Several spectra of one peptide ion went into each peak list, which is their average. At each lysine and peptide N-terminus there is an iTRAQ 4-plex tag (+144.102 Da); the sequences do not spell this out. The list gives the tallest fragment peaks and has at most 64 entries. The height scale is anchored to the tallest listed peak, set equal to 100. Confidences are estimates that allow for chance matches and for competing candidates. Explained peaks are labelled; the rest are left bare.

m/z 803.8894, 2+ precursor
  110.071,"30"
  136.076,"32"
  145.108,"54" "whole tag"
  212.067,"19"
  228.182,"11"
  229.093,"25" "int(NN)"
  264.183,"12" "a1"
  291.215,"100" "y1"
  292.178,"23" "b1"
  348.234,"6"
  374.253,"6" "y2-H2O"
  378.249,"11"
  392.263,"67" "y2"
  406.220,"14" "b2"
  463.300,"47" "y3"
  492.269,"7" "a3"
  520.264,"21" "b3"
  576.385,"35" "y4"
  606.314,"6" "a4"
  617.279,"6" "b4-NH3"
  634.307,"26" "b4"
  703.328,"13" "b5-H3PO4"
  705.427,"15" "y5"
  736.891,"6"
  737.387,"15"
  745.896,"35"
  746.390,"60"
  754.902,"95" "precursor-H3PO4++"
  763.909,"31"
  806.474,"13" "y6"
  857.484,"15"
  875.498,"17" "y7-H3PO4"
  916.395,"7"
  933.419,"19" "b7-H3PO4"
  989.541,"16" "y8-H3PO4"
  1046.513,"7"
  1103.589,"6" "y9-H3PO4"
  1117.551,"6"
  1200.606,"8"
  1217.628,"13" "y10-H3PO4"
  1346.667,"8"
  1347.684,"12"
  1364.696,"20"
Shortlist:
1) FNNNS[+79.9663]TELATK 95%
Chemical formula: C60[13C]6H108N17[15N]2O25P; Monoisotopic mass: 1605.7643 Da; Cleavages seen: 10 of 10; Protein match: Niemann-Pick type C1-related protein (NCR1, Q8I266); Protein positions: 1010-1020; Order not shown by the fragments: none

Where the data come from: The sample was taken from Plasmodium falciparum. Fragment ions were generated by HCD.